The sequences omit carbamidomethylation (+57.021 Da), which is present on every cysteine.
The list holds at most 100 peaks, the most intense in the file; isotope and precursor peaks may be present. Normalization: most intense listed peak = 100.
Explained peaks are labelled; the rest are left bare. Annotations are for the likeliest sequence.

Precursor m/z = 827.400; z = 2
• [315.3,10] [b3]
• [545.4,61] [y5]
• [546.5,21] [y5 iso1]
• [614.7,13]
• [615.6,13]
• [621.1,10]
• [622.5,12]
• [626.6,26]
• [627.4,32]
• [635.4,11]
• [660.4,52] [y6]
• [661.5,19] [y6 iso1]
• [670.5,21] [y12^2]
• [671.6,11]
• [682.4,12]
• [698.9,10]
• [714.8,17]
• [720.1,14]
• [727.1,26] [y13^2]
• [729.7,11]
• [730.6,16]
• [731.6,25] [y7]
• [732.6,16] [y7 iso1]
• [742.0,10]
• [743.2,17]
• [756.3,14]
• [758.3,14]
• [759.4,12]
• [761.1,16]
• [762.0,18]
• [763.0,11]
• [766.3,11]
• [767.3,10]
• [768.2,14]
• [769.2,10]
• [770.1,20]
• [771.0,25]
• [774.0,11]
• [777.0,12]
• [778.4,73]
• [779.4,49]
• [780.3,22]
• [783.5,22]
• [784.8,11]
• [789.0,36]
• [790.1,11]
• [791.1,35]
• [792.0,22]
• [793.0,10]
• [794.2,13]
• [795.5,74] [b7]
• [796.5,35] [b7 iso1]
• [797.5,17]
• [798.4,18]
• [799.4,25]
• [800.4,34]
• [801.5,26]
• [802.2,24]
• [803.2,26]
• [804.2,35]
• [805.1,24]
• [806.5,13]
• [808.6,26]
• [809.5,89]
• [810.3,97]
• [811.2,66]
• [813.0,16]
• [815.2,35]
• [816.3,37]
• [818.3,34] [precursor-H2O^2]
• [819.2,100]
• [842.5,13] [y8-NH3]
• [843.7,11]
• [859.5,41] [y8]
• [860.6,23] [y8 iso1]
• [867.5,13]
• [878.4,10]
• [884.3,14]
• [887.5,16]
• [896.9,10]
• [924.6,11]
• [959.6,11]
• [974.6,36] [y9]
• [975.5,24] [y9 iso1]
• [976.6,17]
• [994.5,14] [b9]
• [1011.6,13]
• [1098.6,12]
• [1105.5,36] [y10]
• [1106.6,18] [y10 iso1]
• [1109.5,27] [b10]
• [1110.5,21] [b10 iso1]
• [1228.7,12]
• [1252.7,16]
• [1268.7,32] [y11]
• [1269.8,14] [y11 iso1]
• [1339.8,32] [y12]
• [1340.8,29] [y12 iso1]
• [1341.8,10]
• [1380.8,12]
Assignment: NSIAYMDQAN(deam)GNVKK 95%
PTMs: deamidation on N10 | Formula: C69H112N20O25S | Calculated monoisotopic mass: 1652.7828 Da | Cleavages seen: 9 of 14 | From protein: Collagen alpha-1(III) chain (Col3a1, P13941) | Residues the ladder does not order: N1-S2, G11-K15

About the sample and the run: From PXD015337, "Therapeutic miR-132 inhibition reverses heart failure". Derived from Rattus norvegicus. Sample details: material: neonatal rat cardiomyocytes, membrane protein fraction. Proteolysis was carried out with trypsin. Acquisition was done on Orbitrap Fusion Lumos. Expect fragment mass errors of up to 0.5 m/z.